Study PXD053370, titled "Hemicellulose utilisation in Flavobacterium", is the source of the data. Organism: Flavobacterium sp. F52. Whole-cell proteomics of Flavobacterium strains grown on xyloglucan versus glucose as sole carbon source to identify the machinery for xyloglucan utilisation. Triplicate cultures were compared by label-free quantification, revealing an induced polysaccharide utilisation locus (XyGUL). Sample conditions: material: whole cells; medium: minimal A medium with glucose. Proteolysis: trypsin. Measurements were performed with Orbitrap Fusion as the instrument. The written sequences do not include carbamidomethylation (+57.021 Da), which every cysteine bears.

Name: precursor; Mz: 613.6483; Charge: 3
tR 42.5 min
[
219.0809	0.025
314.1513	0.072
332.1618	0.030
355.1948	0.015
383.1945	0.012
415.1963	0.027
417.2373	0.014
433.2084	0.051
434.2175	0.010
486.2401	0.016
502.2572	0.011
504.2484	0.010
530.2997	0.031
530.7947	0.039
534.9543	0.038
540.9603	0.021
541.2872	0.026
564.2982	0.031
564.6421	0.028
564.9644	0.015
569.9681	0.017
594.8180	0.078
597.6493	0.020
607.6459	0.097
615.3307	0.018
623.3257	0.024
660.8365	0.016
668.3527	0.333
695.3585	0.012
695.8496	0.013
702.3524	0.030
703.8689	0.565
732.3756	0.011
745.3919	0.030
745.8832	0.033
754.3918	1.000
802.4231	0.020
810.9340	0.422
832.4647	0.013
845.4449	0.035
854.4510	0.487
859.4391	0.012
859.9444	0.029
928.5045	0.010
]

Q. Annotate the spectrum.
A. 832.46 y7, 530.30 y9 2+, 594.82 y10 2+, 668.35 y11 2+, 703.87 y12 2+, 754.39 y13 2+, 810.93 y14 2+, 540.96 y14 3+, 854.45 y15 2+, 569.97 y15 3+, 219.08 b2, 332.16 b3, 433.21 b4, 504.25 b5, 702.35 y6-NH3, 928.50 y8-NH3, 695.36 y12-NH3 2+, 745.39 y13-H2O 2+, 745.88 y13-NH3 2+, 802.42 y14-NH3 2+, 845.44 y15-H2O 2+, 314.15 b3-H2O, 415.20 b4-H2O, 486.24 b5-H2O, 607.65 prec-H2O 3+

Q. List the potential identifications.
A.
1. MSITAFENLISTAERR 99%